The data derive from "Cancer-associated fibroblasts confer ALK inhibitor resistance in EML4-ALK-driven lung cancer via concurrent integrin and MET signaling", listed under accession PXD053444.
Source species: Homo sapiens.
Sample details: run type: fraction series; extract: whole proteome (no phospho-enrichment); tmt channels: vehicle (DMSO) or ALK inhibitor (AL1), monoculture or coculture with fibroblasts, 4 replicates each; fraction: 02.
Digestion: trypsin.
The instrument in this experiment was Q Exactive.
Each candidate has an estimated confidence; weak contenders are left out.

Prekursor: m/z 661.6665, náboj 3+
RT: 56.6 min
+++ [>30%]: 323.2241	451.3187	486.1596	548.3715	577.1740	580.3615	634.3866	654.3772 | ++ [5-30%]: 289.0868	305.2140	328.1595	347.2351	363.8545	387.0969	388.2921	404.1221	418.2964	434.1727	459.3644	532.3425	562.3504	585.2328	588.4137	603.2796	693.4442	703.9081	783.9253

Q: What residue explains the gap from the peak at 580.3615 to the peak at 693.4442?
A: The separation is 113.0827, consistent with leucine or isoleucine (L/I) at residue mass 113.0841.

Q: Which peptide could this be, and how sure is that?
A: (+42.01)-MDQC(+57.02)VTVERELEK(+304.21) (99%)

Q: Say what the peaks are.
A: 289.0868: b2 | 305.2140: intact tag | 404.1221: int(DQC(+57.02)) | 451.3187: y1 | 562.3504: y2-H2O | 577.1740: b4 | 580.3615: y2 | 654.3772: y8 2+ | 693.4442: y3 | 703.9081: y9 2+ | 783.9253: y10 2+

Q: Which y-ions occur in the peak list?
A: y1, y2, y3, y8, y9 and y10.